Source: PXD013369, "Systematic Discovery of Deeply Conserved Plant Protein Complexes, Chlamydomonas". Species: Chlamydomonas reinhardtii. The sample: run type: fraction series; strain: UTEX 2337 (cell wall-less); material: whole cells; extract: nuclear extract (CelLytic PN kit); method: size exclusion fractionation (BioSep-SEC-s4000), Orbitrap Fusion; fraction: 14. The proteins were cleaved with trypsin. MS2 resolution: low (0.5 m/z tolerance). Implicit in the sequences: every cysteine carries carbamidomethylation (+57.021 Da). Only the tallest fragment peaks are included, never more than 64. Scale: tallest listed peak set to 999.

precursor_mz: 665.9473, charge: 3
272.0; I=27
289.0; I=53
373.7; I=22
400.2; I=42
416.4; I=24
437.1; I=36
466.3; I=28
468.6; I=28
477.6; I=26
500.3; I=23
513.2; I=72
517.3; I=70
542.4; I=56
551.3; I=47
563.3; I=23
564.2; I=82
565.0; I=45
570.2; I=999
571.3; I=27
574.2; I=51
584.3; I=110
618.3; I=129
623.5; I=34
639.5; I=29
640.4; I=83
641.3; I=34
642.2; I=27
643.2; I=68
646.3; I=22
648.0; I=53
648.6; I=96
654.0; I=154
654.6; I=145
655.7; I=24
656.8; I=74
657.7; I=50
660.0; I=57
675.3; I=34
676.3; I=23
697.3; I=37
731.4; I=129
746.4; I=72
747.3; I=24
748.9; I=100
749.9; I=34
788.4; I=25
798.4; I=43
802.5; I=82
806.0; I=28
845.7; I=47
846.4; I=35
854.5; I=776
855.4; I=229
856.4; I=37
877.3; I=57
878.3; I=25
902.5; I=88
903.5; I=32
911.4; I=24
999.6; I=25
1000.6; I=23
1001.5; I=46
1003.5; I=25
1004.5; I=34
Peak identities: y(15) 3+ 570.2, y(15) 2+ 854.5, y(13) 2+ 748.9, b(16)-H2O 2+ 902.5, y(11) 2+ 640.4, y(15)-H2O 3+ or y(15)-NH3 3+ 564.2, y(6) 746.4, b(5)-NH3 643.2, y(7) 877.3, b(2) 289.0, y(4) 574.2, y(3) 437.1, y(5) 675.3, y(7) M+1 878.3, y(6) M+1 747.3, b(16) 2+ 911.4, y(9) 2+ 563.3
Peptide: QCPNCGPGTFMATHFDR [0.99]
PTMs: only the fixed ones
Molecular formula: C83H122N26O26S3
Calculated mass: 1994.8186 Da
Mass error: +0.8 ppm
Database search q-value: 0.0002
From protein: Uncharacterized protein (CHLRE_06g273600v5, A8HVK4)
Position in protein: 118-134